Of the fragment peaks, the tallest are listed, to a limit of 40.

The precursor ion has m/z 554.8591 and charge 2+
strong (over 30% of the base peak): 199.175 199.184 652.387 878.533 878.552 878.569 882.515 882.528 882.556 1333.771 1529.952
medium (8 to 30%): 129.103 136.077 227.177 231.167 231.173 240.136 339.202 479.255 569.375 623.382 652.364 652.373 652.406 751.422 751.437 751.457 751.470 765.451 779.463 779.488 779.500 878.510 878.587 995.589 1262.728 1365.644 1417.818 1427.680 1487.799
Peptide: IIGAGKPAAVVL, 90%
PTMs: none; Elemental formula: C52H93N13O13; Mass error: +1.9 ppm; Bond coverage: 4 of 11; From protein: Neutral alpha-glucosidase AB (GANAB, Q14697)
Peak labels: 199.18 a2 | 227.18 b2 | 231.17 y2 | 240.14 int PAA | 569.38 y6 | 779.49 b9 | 878.55 b10 | 882.56 y10

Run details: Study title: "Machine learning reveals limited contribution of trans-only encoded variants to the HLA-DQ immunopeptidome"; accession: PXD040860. Biological source: Homo sapiens. HLA-DQ affinity purification with SPVL3 antibody from cell pellets, acid elution, offline C18 RP-HPLC fractionation at pH 2 (2-min fractions), with iRT peptides added; nanoLC C18 gradient, TripleTOF 5600, positive mode IDA with CID. Sample details: run type: fraction series; strain: IHW09090; material: HLA-homozygous B lymphoblastoid cells; medium: RPMI with 15% fetal bovine serum and sodium pyruvate; extract: HLA-DQ-bound peptides (SPVL3 antibody affinity eluate); fraction: RP-HPLC fraction 21. The peptides were analyzed without enzymatic digestion. Measurements were performed with TripleTOF 5600 as the instrument.